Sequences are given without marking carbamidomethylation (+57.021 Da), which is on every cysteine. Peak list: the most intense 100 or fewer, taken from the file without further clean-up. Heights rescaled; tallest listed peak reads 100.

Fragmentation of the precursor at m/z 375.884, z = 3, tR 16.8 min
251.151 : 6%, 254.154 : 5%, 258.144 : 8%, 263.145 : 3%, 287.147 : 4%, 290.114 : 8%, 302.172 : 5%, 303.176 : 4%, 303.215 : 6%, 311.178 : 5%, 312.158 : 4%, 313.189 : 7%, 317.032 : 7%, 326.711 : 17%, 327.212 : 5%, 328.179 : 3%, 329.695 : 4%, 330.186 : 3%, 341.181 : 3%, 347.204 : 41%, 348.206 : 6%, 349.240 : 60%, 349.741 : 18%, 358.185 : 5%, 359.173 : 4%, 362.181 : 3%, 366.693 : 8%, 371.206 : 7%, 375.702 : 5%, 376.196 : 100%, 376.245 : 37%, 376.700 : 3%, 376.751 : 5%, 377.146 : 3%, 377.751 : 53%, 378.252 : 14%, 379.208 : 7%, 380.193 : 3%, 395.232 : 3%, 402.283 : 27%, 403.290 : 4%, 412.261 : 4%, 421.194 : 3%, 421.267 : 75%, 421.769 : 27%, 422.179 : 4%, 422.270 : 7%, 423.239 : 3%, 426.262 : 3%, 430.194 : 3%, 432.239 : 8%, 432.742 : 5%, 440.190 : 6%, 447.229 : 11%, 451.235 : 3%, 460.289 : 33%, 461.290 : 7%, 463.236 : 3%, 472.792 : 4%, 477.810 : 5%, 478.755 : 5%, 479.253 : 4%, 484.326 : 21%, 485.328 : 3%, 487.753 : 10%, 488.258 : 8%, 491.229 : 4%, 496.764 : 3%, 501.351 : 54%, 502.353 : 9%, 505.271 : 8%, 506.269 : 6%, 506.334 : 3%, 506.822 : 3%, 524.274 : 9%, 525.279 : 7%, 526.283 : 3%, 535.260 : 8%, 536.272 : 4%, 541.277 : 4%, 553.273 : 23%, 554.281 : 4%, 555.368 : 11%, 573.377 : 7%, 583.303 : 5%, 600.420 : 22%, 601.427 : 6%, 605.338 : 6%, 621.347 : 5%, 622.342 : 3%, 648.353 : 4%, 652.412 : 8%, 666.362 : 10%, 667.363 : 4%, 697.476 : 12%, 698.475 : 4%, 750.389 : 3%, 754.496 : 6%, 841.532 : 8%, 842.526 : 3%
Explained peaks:
* 347.204 = y3
* 348.206 = y3 isotope
* 422.179 = b5-H2O
* 440.190 = b5
* 460.289 = y4
* 461.290 = y4 isotope
* 525.279 = a6
* 526.283 = a6 isotope
* 535.260 = b6-H2O
* 553.273 = b6
* 554.281 = b6 isotope
* 555.368 = y5-H2O
* 573.377 = y5
* 648.353 = b7-H2O
* 666.362 = b7
* 667.363 = b7 isotope
Assignment: GHTSGLLITAR 98%
Theoretical neutral mass: 1124.6302 Da
Intensity explained: 17%
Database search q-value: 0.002
Protein match: Molybdopterin oxidoreductase, iron-sulfur binding subunit (MXAN_6079, Q1CZF9)
Protein positions: 143-153
Cleavage: one end was not made by the enzyme

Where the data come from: Organism of origin: Myxococcus xanthus DK 1622. The sample: strain: DK1622 background; material: cells. The digest was prepared with trypsin. Measured on Orbitrap Exploris 480 (HCD).